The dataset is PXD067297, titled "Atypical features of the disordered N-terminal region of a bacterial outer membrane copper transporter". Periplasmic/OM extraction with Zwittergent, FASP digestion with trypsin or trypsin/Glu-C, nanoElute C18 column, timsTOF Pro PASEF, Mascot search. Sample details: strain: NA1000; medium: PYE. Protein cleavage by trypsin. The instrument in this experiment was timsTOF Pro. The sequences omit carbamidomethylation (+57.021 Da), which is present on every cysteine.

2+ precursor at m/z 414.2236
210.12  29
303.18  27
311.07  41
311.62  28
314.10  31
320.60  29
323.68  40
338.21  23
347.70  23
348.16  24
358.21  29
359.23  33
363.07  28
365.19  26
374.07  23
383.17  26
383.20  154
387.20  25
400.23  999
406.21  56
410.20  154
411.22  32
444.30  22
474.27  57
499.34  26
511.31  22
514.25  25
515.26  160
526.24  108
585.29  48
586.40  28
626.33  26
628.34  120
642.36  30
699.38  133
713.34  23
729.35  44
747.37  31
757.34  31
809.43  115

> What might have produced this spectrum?
QALDPQR (99%)

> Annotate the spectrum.
m/z 400.23: y3
m/z 515.26: y4
m/z 383.20: y3-17
m/z 410.20: b4-18
m/z 699.38: y6
m/z 628.34: y5
m/z 303.18: y2

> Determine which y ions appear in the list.
y2, y3, y4, y5 and y6.

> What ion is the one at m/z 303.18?
m/z 303.18, ion y2, the last 2 residues (QR), charge 1+.

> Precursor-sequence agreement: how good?
The expected m/z is 414.2221, making the error +3.5 ppm.

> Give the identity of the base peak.
m/z 400.23, ion y3, the last 3 residues (PQR), charge 1+.